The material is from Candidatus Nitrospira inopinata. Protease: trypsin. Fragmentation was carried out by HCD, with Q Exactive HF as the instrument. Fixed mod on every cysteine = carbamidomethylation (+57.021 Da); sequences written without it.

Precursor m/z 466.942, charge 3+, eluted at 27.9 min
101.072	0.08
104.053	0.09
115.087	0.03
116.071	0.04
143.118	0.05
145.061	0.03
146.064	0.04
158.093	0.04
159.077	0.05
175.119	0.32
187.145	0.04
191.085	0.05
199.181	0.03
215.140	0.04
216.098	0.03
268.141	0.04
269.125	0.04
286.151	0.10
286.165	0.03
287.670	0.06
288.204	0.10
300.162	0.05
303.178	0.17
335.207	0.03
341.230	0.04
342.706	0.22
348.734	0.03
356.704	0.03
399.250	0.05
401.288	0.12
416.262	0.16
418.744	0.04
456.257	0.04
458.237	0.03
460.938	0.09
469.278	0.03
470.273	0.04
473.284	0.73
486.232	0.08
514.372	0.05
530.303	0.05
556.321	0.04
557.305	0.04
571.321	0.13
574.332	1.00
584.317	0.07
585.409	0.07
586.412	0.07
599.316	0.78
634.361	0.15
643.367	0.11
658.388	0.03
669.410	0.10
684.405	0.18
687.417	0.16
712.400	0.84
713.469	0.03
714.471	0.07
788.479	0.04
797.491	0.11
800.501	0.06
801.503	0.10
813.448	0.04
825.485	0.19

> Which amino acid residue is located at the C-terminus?
R = arginine.

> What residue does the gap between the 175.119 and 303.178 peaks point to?
Gap 128.059: glutamine (Q), residue mass 128.059.

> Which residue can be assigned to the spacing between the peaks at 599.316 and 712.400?
Gap of 113.084 observed, consistent with residue mass 113.084 for leucine or isoleucine (L/I).

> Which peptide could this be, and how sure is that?
1. IAREELLTGLQR: 0.99

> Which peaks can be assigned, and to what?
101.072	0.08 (imm. Q)
104.053	0.09 (?)
115.087	0.03 (?)
116.071	0.04 (?)
143.118	0.05 (?)
145.061	0.03 (?)
146.064	0.04 (?)
158.093	0.04 (y1-NH3)
159.077	0.05 (int TG)
175.119	0.32 (y1)
187.145	0.04 (int LT-CO)
191.085	0.05 (?)
199.181	0.03 (?)
215.140	0.04 (int LT)
216.098	0.03 (?)
268.141	0.04 (?)
269.125	0.04 (?)
286.151	0.10 (y2-NH3)
286.165	0.03 (?)
287.670	0.06 (y5++)
288.204	0.10 (?)
300.162	0.05 (b5++)
303.178	0.17 (y2)
335.207	0.03 (y6-H2O++)
341.230	0.04 (b3)
342.706	0.22 (?)
348.734	0.03 (?)
356.704	0.03 (b6++)
399.250	0.05 (?)
401.288	0.12 (?)
416.262	0.16 (y3)
418.744	0.04 (?)
456.257	0.04 (y4-NH3)
458.237	0.03 (?)
460.938	0.09 (parent-H2O+++)
469.278	0.03 (?)
470.273	0.04 (b4)
473.284	0.73 (y4)
486.232	0.08 (int AREE)
514.372	0.05 (?)
530.303	0.05 (?)
556.321	0.04 (y5-H2O)
557.305	0.04 (y5-NH3)
571.321	0.13 (a5)
574.332	1.00 (y5)
584.317	0.07 (?)
585.409	0.07 (?)
586.412	0.07 (?)
599.316	0.78 (b5)
634.361	0.15 (y11-H2O++)
643.367	0.11 (y11++)
658.388	0.03 (?)
669.410	0.10 (y6-H2O)
684.405	0.18 (a6)
687.417	0.16 (y6)
712.400	0.84 (b6)
713.469	0.03 (?)
714.471	0.07 (?)
788.479	0.04 (?)
797.491	0.11 (a7)
800.501	0.06 (y7)
801.503	0.10 (?)
813.448	0.04 (?)
825.485	0.19 (b7)

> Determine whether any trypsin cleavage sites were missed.
1; cleavage was missed after R3.